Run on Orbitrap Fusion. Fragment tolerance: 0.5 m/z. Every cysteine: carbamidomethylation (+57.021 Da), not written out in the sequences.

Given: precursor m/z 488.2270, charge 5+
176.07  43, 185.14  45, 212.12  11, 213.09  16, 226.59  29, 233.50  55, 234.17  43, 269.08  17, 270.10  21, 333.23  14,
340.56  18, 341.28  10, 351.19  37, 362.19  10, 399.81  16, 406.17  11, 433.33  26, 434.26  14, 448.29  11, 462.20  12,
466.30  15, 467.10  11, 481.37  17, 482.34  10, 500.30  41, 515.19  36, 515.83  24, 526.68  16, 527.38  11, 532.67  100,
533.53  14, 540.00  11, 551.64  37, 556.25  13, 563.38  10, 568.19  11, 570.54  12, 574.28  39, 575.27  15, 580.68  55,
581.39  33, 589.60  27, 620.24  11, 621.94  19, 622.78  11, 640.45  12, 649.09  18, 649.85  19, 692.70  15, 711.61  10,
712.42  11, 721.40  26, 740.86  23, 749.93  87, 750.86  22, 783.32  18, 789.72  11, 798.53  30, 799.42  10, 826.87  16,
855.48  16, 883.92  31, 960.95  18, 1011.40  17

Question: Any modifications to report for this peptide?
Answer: Yes, the following: a heavy SILAC label on K3, a heavy SILAC label on R24 and a heavy SILAC label on R25.

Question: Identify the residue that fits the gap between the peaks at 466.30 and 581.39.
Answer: Gap: 115.09 | Match: aspartate (D) | Residue mass: 115.03

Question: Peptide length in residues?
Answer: Peptide length = 25 residues.

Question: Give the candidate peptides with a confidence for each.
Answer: APK(+8)PDGPGGGPGGSHMGGNYGDDR(+10)R(+10) (very high, 99%)

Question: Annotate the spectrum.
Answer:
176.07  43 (y2^2), 185.14  45 (y1), 212.12  11 (unknown), 213.09  16 (unknown), 226.59  29 (unknown), 233.50  55 (unknown), 234.17  43 (unknown), 269.08  17 (unknown), 270.10  21 (unknown), 333.23  14 (y2-H2O),
340.56  18 (unknown), 341.28  10 (unknown), 351.19  37 (y2), 362.19  10 (unknown), 399.81  16 (unknown), 406.17  11 (unknown), 433.33  26 (unknown), 434.26  14 (unknown), 448.29  11 (y3-H2O), 462.20  12 (unknown),
466.30  15 (y3), 467.10  11 (unknown), 481.37  17 (unknown), 482.34  10 (unknown), 500.30  41 (y14^3 or b5-NH3), 515.19  36 (y9^2), 515.83  24 (unknown), 526.68  16 (unknown), 527.38  11 (b13^2), 532.67  100 (y15^3),
533.53  14 (unknown), 540.00  11 (unknown), 551.64  37 (y16^3), 556.25  13 (b6-H2O), 563.38  10 (unknown), 568.19  11 (unknown), 570.54  12 (unknown), 574.28  39 (b6), 575.27  15 (b6 isotope), 580.68  55 (y10^2),
581.39  33 (y4), 589.60  27 (unknown), 620.24  11 (unknown), 621.94  19 (unknown), 622.78  11 (unknown), 640.45  12 (unknown), 649.09  18 (unknown), 649.85  19 (unknown), 692.70  15 (y12^2), 711.61  10 (unknown),
712.42  11 (unknown), 721.40  26 (y13^2), 740.86  23 (unknown), 749.93  87 (y14^2), 750.86  22 (unknown), 783.32  18 (unknown), 789.72  11 (unknown), 798.53  30 (y15^2), 799.42  10 (unknown), 826.87  16 (y16^2),
855.48  16 (y17^2), 883.92  31 (y18^2), 960.95  18 (y20^2), 1011.40  17 (y9-H2O)